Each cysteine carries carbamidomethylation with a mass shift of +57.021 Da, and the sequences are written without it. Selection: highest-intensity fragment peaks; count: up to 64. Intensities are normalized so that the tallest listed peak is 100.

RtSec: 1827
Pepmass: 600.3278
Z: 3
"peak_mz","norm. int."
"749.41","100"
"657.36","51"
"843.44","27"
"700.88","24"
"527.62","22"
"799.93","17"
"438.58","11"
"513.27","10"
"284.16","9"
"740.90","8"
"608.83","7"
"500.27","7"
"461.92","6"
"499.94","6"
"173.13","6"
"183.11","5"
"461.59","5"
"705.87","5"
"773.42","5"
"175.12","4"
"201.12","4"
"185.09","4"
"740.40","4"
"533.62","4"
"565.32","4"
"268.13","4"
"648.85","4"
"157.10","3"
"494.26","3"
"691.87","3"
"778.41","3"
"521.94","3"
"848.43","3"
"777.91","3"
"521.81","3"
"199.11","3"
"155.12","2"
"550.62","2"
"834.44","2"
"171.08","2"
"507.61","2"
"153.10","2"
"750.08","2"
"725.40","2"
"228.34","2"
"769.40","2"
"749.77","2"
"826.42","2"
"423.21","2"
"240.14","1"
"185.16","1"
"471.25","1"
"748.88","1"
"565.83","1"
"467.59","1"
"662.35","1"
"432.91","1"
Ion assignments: {"157.10": "PS-CO internal", "173.13": "a2", "175.12": "y1", "183.11": "b2-H2O", "185.09": "PS internal", "199.11": "TP internal", "201.12": "b2", "284.16": "b3-H2O", "423.21": "y3-NH3", "471.25": "PVHH internal", "499.94": "y13+++", "521.81": "y8++", "533.62": "y14+++", "565.32": "y9++", "608.83": "y10++", "648.85": "y11-NH3++", "657.36": "y11++", "691.87": "y12-H2O++", "700.88": "y12++", "740.90": "y13-NH3++", "749.41": "y13++", "773.42": "y6", "799.93": "y14++", "834.44": "y15-H2O++", "843.44": "y15++"}
What it could be:
* LSTPSPSSIRPVHHQR, 0.99
Modifications: none; Elemental formula: C77H127N27O23; Explained intensity: 72%; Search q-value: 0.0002; Observed mass: 1797.962 Da; Order not shown by the fragments: I9-R10, P11-Q15

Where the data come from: Source organism: Mus musculus. The study checks by N-glycoproteomics whether knocking out Fut8, the enzyme that adds core fucose, removes core fucosylation from mouse platelet proteins. Platelet lysates from healthy wild-type mice (n = 3) and Fut8 knockout mice (n = 3) were compared. Experimental condition: material: platelet lysate; extract: HILIC glycopeptide enrichment of tryptic peptides. Proteins were subjected to digestion with trypsin. Fragmentation: HCD; instrument: Orbitrap Exploris 480.